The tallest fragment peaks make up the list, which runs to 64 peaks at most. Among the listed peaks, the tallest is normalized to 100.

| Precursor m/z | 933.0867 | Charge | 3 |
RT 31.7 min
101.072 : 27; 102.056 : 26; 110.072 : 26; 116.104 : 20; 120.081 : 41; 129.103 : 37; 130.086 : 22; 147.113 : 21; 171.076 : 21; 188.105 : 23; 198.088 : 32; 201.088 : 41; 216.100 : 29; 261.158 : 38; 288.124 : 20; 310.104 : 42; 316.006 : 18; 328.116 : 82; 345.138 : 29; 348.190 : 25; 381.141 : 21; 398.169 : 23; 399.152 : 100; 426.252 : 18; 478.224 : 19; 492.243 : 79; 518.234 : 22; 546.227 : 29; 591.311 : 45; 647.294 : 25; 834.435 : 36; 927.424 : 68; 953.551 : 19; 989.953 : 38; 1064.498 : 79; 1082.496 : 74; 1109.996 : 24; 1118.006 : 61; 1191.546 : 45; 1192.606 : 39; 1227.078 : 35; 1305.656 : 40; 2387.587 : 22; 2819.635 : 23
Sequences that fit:
1) QSEAFAGQNEDEADLKDDGSVVSGSNK, probability 99%
Modified residues: none
Molecular formula: C113H177N33O50
Theoretical neutral mass: 2796.2322 Da
Matched intensity: 79%
Bond coverage: 15 of 26
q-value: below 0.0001
Species: Saccharomyces cerevisiae
Observed mass: 2796.238 Da
Peak identities:
- 101.072: a(1)
- 102.056: imm(E)
- 120.081: imm(F)
- 129.103: y(1)-18
- 130.086: y(1)-17
- 147.113: y(1)
- 188.105: a(2)
- 198.088: b(2)-18
- 201.088: int(EA)
- 216.100: b(2)
- 261.158: y(2)
- 328.116: b(3)-17
- 345.138: b(3)
- 348.190: y(3)
- 398.169: b(4)-18
- 399.152: b(4)-17
- 492.243: y(5)
- 546.227: b(5)-17
- 591.311: y(6)
- 834.435: y(9)
- 927.424: prec-17^3+
- 989.953: y(19)^2+
- 1064.498: y(11)
- 1082.496: y(21)^2+
- 1118.006: y(22)^2+
- 1191.546: y(23)^2+
- 1192.606: y(12)
- 1227.078: y(24)^2+
- 1305.656: y(13)

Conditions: This one is from Saccharomyces cerevisiae. The peptides come from proteins digested with trypsin. The spectra were recorded with HCD fragmentation.